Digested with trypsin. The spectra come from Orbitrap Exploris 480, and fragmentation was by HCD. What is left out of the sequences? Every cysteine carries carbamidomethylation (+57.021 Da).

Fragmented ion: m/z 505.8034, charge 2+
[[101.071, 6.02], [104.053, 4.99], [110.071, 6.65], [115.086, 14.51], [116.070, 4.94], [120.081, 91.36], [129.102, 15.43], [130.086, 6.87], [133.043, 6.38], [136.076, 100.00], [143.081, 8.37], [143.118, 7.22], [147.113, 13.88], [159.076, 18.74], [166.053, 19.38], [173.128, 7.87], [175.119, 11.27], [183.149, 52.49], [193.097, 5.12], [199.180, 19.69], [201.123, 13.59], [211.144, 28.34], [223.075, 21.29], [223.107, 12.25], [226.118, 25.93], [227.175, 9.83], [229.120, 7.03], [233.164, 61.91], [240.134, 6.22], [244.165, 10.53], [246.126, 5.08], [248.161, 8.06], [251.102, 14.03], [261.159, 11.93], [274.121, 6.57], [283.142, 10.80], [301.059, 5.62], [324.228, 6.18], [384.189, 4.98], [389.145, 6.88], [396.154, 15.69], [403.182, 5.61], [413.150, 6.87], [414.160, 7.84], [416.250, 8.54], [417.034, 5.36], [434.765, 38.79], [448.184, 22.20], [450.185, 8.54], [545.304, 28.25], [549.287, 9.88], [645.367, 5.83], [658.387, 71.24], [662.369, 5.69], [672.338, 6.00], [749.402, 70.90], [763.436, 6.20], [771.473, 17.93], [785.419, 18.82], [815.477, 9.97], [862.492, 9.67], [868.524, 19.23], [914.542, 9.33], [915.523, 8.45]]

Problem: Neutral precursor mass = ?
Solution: 1009.592 Da; that is (m/z − 1.00728) times 2.

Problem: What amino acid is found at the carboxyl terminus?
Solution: That is arginine (R).

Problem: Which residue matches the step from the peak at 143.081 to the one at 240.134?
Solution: Spacing 97.053 -> proline (P), residue mass 97.053.

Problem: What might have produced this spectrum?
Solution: AAPILEALGR
Est. probability: 99%

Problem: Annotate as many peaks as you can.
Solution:
175.12 y1
545.30 y5
658.39 y6
771.47 y7
868.52 y8
434.77 y8++
143.08 b2
240.13 b3
115.09 a2
Looks chimeric with: FLSLSDVTK (2+, m/z 505.28): y1 147.11, y2 248.16, b2 261.16, y5 549.29, y6 662.37, y7 749.40, y8 862.49